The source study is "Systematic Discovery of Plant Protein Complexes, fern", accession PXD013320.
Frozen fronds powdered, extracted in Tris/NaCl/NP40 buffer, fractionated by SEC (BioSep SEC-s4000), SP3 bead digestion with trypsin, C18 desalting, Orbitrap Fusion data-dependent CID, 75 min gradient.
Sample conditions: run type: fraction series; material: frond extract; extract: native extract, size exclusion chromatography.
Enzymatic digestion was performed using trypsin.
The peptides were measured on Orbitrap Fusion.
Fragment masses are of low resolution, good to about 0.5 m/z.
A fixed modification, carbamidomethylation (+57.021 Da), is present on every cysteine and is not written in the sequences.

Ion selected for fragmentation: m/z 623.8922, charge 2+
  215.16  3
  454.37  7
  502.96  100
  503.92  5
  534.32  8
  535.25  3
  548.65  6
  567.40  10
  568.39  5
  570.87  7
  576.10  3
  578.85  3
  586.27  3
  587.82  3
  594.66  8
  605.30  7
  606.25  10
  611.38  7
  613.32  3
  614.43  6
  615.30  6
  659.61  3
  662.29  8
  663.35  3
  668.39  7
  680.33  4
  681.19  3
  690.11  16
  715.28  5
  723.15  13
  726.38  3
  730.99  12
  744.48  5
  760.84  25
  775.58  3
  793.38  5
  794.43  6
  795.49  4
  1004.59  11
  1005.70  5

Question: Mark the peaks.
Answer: 502.96: y(9)++, 1004.59: y(9)+, 567.40: y(5)+, 662.29: b(6)-H2O+, 794.43: y(7)+, 1005.70: y(9)+ isotope, 793.38: b(7)+, 568.39: y(5)+ isotope, 795.49: y(7)+ isotope, 775.58: b(7)-H2O+, 215.16: a(2)+

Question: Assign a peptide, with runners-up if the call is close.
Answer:
  EIPINILPLPK	95%

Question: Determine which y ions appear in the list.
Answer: y5, y7 and y9.

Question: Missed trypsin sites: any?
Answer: No missed sites.

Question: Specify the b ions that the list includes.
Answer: b7.

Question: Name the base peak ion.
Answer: That's y(9)++ at m/z 502.96, in other words the last 9 residues (PINILPLPK), charge 2+.